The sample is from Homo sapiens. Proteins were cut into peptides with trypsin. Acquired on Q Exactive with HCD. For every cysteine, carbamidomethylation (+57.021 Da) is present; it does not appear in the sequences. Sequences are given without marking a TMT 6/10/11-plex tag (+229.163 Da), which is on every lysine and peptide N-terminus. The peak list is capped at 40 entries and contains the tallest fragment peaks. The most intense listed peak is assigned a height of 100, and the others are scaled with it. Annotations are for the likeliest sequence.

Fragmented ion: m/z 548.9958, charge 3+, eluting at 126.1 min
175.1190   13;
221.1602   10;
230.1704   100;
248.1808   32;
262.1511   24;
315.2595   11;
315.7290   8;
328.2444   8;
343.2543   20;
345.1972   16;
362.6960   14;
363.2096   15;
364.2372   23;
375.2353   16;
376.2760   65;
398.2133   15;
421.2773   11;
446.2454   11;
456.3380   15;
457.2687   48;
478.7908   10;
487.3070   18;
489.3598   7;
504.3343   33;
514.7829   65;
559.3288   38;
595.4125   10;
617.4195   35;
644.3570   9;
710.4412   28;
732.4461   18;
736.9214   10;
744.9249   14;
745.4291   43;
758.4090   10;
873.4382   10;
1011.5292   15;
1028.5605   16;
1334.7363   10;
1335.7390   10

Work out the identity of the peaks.
y1 376.2760, y2 504.3343, y3 617.4195, y4 732.4461, b1 343.2543, b2 456.3380, b4^2 364.2372, b6^2 457.2687, b7 1028.5605, b7^2 514.7829, y2-NH3 487.3070, b3-NH3 595.4125, b4-NH3 710.4412, b7-NH3 1011.5292, a1 315.2595, tag ion 230.1704

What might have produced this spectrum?
LLRDADDLQK
P(correct): 0.99
Runners-up: none

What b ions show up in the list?
b1, b2, b4, b6 and b7.